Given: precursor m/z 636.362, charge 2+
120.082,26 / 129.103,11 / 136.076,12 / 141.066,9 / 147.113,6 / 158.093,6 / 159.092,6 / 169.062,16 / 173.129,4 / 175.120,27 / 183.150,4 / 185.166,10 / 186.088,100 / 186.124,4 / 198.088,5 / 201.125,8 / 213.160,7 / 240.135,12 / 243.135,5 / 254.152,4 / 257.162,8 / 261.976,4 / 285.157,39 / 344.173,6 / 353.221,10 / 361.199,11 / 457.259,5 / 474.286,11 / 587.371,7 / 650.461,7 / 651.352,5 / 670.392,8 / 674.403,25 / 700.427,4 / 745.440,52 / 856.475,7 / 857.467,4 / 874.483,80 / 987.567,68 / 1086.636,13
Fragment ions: y1 = 175.120, y2 = 361.199, y3 = 474.286, y4 = 587.371, y5 = 674.403, y6 = 745.440, y7 = 874.483, y8 = 987.567, y9 = 1086.636, b2 = 186.088, b3 = 285.157, y2-NH3 = 344.173, y3-NH3 = 457.259, y7-H2O = 856.475, b2-NH3 = 169.062, a2 = 158.093, a3 = 257.162, internal-SI-CO = 173.129, internal-VL-CO = 185.166, internal-SI = 201.125, internal-VL = 213.160, internal-LE = 243.135, W immonium = 159.092
Top hit: ANVLEASILWR
Confidence: almost certain
PTMs: none
Chemical formula: C58H94N16O16
Calculated mass: 1270.7034 Da
Intensity explained: 79%
Measured neutral mass: 1270.709 Da

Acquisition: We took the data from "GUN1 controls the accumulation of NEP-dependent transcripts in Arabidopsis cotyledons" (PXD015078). The sample originates from Arabidopsis thaliana. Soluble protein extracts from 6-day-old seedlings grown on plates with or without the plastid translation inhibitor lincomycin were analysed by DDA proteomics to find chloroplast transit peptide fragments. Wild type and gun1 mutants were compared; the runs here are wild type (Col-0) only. Conditions of this sample: strain: Col-0; genotype: wild type; material: seedlings (cotyledons); treatment: none (no lincomycin); time: 6 days after sowing; extract: soluble protein fraction. The digest was prepared with trypsin. The instrument was Q Exactive.